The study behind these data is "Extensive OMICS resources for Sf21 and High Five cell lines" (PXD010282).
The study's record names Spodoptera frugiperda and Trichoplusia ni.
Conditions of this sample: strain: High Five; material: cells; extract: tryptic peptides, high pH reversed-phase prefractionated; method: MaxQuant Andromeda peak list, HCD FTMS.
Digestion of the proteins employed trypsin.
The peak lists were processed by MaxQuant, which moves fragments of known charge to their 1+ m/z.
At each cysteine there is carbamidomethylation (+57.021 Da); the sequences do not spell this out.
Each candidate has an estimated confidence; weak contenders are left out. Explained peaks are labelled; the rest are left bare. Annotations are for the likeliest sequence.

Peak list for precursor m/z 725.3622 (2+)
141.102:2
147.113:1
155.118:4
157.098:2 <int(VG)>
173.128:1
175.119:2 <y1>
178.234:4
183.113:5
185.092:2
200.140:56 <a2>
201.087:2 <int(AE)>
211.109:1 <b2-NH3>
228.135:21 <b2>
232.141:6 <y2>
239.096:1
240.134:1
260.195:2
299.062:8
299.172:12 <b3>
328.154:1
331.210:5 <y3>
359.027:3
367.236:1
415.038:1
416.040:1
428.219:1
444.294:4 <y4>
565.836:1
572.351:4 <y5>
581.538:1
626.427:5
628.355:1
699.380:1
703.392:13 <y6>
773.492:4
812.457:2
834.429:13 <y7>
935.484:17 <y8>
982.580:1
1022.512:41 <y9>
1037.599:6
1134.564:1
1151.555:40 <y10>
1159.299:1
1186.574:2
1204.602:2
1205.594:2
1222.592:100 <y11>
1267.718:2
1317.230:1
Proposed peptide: NIAESTMMQIVGR 0.99
PTMs: none | Molecular formula: C59H104N18O20S2 | Calculated monoisotopic mass: 1448.7116 Da | Matched intensity: 83% | Organism: Trichoplusia ni | Measured neutral mass: 1448.710 Da | Order not shown by the fragments: N1-I2